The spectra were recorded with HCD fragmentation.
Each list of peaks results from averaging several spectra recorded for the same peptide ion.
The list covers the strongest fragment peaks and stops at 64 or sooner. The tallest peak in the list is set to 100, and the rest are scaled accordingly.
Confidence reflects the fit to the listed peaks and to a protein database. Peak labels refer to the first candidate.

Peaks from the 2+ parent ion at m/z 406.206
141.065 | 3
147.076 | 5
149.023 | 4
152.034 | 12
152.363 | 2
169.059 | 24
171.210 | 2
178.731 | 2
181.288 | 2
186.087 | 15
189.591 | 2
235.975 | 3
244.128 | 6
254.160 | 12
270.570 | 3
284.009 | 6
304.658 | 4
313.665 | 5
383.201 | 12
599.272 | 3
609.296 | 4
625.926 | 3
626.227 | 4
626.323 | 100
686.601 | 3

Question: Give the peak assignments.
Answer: y5 at 626.323, b2-NH3 at 169.059, b2 at 186.087, int. PR at 254.160, int. PRE at 383.201, y2 at 244.128, y5++ at 313.665, y1 at 147.076, y5-H2O++ at 304.658, y5-NH3 at 609.296

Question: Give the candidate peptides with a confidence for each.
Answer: GQPREPQ 95%